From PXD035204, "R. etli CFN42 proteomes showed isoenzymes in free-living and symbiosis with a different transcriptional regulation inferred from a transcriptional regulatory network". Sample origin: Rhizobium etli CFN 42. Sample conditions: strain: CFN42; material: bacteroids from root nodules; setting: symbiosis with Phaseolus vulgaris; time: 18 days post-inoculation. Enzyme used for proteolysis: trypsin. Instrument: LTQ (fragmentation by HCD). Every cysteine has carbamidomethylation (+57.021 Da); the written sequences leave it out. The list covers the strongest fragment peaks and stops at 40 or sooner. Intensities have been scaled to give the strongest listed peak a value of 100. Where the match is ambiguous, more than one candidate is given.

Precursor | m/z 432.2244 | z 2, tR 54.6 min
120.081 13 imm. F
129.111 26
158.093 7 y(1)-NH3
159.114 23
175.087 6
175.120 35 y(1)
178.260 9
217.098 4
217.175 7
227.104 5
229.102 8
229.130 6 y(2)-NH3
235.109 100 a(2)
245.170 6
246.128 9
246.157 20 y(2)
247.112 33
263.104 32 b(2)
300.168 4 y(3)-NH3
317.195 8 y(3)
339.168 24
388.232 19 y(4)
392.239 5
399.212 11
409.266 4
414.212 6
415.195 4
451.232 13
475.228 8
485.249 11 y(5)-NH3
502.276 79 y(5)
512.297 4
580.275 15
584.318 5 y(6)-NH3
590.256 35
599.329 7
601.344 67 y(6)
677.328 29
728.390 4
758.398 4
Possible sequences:
1. DFVNAAAR (confident)
Precursor error: +5.2 ppm
Intensity explained: 57%
From protein: GDP-mannose 4,6-dehydratase (noeL1, Q2KC60)
Residues: 260-267
Taxon: Rhizobium etli
Precursor neutral mass: 862.434 Da
Order not shown by the fragments: D1-F2